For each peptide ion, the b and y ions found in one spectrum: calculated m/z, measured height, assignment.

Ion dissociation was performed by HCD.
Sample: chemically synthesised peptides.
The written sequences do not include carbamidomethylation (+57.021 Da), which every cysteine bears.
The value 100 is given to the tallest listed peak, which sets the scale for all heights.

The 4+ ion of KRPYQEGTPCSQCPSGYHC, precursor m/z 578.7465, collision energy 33
[
(179.048,89%) [y1]
(285.203,7%) [b2]
(316.107,54%) [y2]
(337.193,2%) [b5++]
(360.642,36%) [y6++]
(401.714,3%) [b6++]
(406.529,2%) [b10+++]
(430.225,6%) [b7++]
(435.540,2%) [b11+++]
(440.657,11%) [y7++]
(478.226,2%) [b12+++]
(479.171,6%) [y3]
(480.749,59%) [b8++]
(504.687,1%) [y8++]
(529.275,11%) [b9++]
(531.570,3%) [b13+++]
(536.192,14%) [y4]
(609.290,33%) [b10++]
(623.224,20%) [y5]
(652.806,16%) [b11++]
(673.378,4%) [b5]
(716.836,19%) [b12++]
(720.277,100%) [y6]
(796.851,3%) [b13++]
(802.421,2%) [b6]
(859.442,2%) [b7]
(880.308,15%) [y7]
(960.490,12%) [b8]
]

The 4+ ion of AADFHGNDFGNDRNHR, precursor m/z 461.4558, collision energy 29
[
(143.081,20%) [b2]
(175.119,25%) [y1]
(291.665,9%) [y4++]
(426.221,5%) [y3]
(434.710,15%) [y7++]
(480.215,100%) [y12+++]
(508.244,55%) [y8++]
(529.238,49%) [y13+++]
(567.581,99%) [y14+++]
(591.260,86%) [y15+++]
(622.779,13%) [y10++]
(651.290,97%) [y11++]
(719.820,24%) [y12++]
]

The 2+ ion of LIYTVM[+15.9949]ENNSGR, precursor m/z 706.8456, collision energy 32
[
(175.119,79%) [y1]
(227.175,87%) [b2]
(232.140,7%) [y2]
(319.172,11%) [y3]
(390.239,10%) [b3]
(412.172,16%) [y7++]
(433.215,10%) [y4]
(461.706,16%) [y8++]
(491.286,9%) [b4]
(512.230,9%) [y9++]
(547.258,34%) [y5]
(593.761,16%) [y10++]
(676.301,62%) [y6]
(823.336,100%) [y7]
(922.405,58%) [y8]
(1023.452,72%) [y9]
(1186.516,73%) [y10]
(1299.600,2%) [y11]
]

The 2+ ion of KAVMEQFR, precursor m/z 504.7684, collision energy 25
[
(175.119,12%) [y1]
(200.139,14%) [b2]
(299.208,11%) [b3]
(430.248,4%) [b4]
(450.246,8%) [y3]
(579.289,19%) [y4]
(710.329,48%) [y5]
(809.397,66%) [y6]
(834.418,4%) [b7]
(880.435,100%) [y7]
]

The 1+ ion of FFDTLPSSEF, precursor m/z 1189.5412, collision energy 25
[
(295.144,2%) [b2]
(382.161,1%) [y3]
(410.171,5%) [b3]
(469.193,1%) [y4]
(511.219,7%) [b4]
(566.246,100%) [y5]
(624.303,10%) [b5]
(679.330,6%) [y6]
(808.388,1%) [b7]
(895.404,2%) [y8]
(895.420,2%) [b8]
(1024.462,4%) [b9]
]

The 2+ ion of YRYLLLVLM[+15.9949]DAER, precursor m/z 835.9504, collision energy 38
[
(175.119,70%) [y1]
(320.172,28%) [b2]
(375.199,100%) [y3]
(411.747,2%) [b6++]
(461.281,4%) [b7++]
(483.235,4%) [b3]
(490.226,13%) [y4]
(596.319,7%) [b4]
(709.403,14%) [b5]
(750.345,2%) [y6]
(822.487,26%) [b6]
(849.413,2%) [y7]
(921.556,32%) [b7]
(962.498,4%) [y8]
(1034.640,14%) [b8]
(1075.582,1%) [y9]
(1351.729,1%) [y11]
]

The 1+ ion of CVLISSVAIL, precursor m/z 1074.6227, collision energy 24
[
(373.190,19%) [b3]
(486.274,27%) [b4]
(573.307,13%) [b5]
(759.407,30%) [b7]
(830.444,100%) [b8]
(943.528,90%) [b9]
]

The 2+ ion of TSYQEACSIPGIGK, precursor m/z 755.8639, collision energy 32
[
(147.113,7%) [y1]
(189.087,7%) [b2]
(204.134,19%) [y2]
(317.218,3%) [y3]
(374.240,5%) [y4]
(471.293,100%) [y5]
(480.209,5%) [b4]
(584.377,3%) [y6]
(609.251,4%) [b5]
(671.409,5%) [y7]
(831.439,10%) [y8]
(902.476,17%) [y9]
(1031.519,12%) [y10]
(1159.578,6%) [y11]
]

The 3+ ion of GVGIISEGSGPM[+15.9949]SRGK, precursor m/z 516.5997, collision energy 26
[
(147.113,1%) [y1]
(157.097,11%) [b2]
(204.134,1%) [y2]
(214.119,9%) [b3]
(327.203,8%) [b4]
(374.692,1%) [y7++]
(418.208,1%) [y8++]
(440.287,2%) [b5]
(446.719,6%) [y9++]
(511.240,7%) [y10++]
(554.756,38%) [y11++]
(611.298,80%) [y12++]
(667.840,7%) [y13++]
(691.356,2%) [y6]
(696.351,100%) [y14++]
(701.343,1%) [b15++]
(748.377,3%) [y7]
(835.409,2%) [y8]
(892.431,5%) [y9]
(1021.473,2%) [y10]
(1108.505,3%) [y11]
]

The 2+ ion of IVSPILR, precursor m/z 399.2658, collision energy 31
[
(175.119,12%) [y1]
(213.160,17%) [b2]
(249.674,12%) [y4++]
(288.203,4%) [y2]
(293.190,2%) [y5++]
(300.192,2%) [b3]
(397.245,1%) [b4]
(401.287,6%) [y3]
(498.340,23%) [y4]
(510.329,1%) [b5]
(585.372,100%) [y5]
(684.440,20%) [y6]
]

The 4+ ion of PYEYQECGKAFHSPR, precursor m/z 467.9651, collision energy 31
[
(136.589,1%) [y2++]
(175.119,24%) [y1]
(180.106,3%) [y3++]
(248.635,21%) [y4++]
(261.123,48%) [b2]
(272.172,45%) [y2]
(300.500,2%) [y8+++]
(322.169,4%) [y5++]
(353.843,14%) [y9+++]
(357.688,11%) [y6++]
(359.204,94%) [y3]
(390.166,71%) [b3]
(396.857,2%) [y10+++]
(421.735,11%) [y7++]
(439.544,3%) [y11+++]
(450.246,62%) [y8++]
(493.898,10%) [y12+++]
(496.263,52%) [y4]
(504.219,3%) [b12+++]
(530.261,100%) [y9++]
(536.912,5%) [y13+++]
(553.229,37%) [b4]
(578.242,2%) [b9++]
(591.267,9%) [y14+++]
(594.783,58%) [y10++]
(613.761,5%) [b10++]
(643.331,41%) [y5]
(658.812,21%) [y11++]
(681.288,16%) [b5]
(687.295,2%) [b11++]
(714.368,53%) [y6]
(740.344,48%) [y12++]
(804.865,13%) [y13++]
(810.330,7%) [b6]
(842.463,5%) [y7]
(899.485,10%) [y8]
(1059.515,3%) [y9]
(1188.558,4%) [y10]
]